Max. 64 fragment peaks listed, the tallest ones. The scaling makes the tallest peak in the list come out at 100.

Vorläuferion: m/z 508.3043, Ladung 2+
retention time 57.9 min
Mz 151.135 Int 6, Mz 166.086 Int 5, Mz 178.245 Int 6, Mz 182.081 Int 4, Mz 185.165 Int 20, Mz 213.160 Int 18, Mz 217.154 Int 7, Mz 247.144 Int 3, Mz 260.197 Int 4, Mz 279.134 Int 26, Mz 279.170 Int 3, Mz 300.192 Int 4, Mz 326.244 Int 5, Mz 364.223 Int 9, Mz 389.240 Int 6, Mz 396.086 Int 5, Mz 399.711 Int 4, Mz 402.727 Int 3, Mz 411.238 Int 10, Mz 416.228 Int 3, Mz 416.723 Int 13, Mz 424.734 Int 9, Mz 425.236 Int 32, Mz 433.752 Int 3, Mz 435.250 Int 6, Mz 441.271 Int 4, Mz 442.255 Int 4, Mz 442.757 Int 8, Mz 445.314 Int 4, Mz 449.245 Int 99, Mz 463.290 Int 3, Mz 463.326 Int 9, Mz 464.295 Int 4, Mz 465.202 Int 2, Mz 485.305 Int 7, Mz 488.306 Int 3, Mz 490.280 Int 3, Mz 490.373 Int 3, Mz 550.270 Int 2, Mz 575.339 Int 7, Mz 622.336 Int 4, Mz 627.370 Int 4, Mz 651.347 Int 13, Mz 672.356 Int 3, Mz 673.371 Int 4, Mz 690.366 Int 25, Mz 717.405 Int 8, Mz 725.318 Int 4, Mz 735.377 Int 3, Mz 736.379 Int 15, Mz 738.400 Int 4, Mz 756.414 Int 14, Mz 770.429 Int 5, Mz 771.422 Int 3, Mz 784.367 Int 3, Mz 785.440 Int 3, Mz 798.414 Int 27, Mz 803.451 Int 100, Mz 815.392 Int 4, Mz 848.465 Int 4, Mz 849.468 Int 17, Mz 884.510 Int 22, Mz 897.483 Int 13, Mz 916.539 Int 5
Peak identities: [(260.197, "y2 +KL"), (389.240, "y3 +E"), (488.306, "y4 +V"), (575.339, "y5 +S"), (690.366, "y6 +D"), (803.451, "y7 +L"), (916.539, "y8 +L"), (213.160, "b2 +VL"), (326.244, "b3 +L"), (441.271, "b4 +D"), (627.370, "b6 +SV"), (756.414, "b7 +E"), (884.510, "b8 +K"), (442.757, "b8^2"), (279.170, "y5-18^2"), (672.356, "y6-18"), (785.440, "y7-18"), (738.400, "b7-18"), (433.752, "b8-18^2"), (185.165, "a2")]
Peptide call: VLLDSVEKL
P(correct): 0.99
Modified residues: none
Error: -2.0 ppm
Bonds covered: 8 of 8
Order not fixed by the main ion series: none

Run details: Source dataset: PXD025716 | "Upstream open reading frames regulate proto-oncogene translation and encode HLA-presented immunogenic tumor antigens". Derived from Homo sapiens. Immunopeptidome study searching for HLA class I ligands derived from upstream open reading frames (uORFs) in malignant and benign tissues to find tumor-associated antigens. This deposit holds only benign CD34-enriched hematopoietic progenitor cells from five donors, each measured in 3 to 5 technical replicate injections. Sample details: material: CD34-enriched hematopoietic progenitor cells from mobilized blood; clinical group: benign (no hematological malignancy); extract: HLA class I peptides (W6/32 immunoaffinity); method: nano-LC-MS/MS, Orbitrap Fusion Lumos, CID, positive. No enzymatic digestion preceded the measurement of these peptides. How were the ions fragmented? By CID.